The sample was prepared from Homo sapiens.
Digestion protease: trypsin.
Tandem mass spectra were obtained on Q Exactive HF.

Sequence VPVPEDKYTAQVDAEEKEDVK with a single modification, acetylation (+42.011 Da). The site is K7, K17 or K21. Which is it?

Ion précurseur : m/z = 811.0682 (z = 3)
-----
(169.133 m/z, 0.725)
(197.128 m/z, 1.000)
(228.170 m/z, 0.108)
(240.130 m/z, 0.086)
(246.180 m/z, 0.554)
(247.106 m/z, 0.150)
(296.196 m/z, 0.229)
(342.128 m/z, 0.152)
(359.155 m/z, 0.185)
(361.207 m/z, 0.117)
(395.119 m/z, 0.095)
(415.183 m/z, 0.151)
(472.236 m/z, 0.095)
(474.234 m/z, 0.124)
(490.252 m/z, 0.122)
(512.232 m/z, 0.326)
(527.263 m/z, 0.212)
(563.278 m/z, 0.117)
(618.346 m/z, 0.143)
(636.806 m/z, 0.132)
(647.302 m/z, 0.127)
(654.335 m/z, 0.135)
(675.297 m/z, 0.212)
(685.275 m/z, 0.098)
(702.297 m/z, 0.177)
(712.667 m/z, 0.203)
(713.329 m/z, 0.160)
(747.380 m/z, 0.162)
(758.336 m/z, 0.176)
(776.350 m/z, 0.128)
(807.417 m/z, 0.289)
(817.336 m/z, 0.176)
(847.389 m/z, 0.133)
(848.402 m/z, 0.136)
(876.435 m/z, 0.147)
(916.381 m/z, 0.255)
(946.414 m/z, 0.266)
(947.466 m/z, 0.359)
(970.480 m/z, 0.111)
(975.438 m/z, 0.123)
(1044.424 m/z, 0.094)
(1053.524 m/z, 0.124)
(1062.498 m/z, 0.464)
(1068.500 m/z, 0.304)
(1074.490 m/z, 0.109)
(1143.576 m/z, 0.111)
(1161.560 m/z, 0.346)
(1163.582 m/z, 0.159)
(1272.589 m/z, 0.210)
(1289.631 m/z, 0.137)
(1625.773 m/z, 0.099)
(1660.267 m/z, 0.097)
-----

The peptide is VPVPEDK(+42.01)YTAQVDAEEKEDVK; the site is K7. The ion evidence from y8 at 947.466, y9 at 1062.498 and y10 at 1161.560 matches a modified K7 and not a modification on K17. y2 at 246.180, y8 at 947.466 and y9 at 1062.498 will fit K7 but will not fit K21.

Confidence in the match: high
Ion assignments: a2 (169.13), b2 (197.13), y2-H2O (228.17), y2 (246.18), b3 (296.20), int PED (342.13), y3 (361.21), int EDK(+42.01) (415.18), y4-H2O (472.24), y8^2+ (474.23), y4 (490.25), int PEDK(+42.01) (512.23), b9-H2O^2+ (527.26), b10-NH3^2+ (563.28), y5 (618.35), y11-NH3^2+ (636.81), int PEDK(+42.01)Y (675.30), y18^3+ (712.67), y6 (747.38), b7 (807.42), y7 (876.44), y8 (947.47), b8 (970.48), b9-H2O (1053.52), y9 (1062.50), y18^2+ (1068.50), y10 (1161.56), y11-NH3 (1272.59), y11 (1289.63)